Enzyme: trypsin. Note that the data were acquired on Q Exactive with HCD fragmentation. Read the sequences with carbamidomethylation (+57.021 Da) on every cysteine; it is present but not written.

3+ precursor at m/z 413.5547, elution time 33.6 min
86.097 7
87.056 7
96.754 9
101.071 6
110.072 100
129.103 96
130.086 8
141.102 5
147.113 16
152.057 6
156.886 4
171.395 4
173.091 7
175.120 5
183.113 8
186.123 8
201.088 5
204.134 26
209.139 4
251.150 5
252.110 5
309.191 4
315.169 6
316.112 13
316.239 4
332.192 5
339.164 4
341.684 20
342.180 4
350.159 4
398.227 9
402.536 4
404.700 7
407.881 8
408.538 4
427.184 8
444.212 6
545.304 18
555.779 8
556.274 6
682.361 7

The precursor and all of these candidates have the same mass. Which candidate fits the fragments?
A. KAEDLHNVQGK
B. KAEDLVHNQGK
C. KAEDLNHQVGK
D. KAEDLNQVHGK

(A)
The counts of b and y ions that match are 10 for A, 8 for B, 8 for C and 7 for D.

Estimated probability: 99%
Peak labels: y1 = 147.113; y2 = 204.134; y3 = 332.192; y5 = 545.304; y6 = 682.361; y6++ = 341.684; y7++ = 398.227; y10++ = 555.779; b4 = 444.212; b7++ = 404.700; y1-H2O = 129.103; y1-NH3 = 130.086; y2-H2O = 186.123; y3-NH3 = 315.169; b2-NH3 = 183.113; b4-NH3 = 427.184; b6-NH3++ = 339.164; parent-NH3+++ = 407.881; int AE-CO = 173.091; int AE = 201.088; int LH = 251.150; int HN = 252.110; int AED = 316.112; Imm-L/I = 86.097; Imm-N = 87.056; Imm-Q = 101.071; Imm-H = 110.072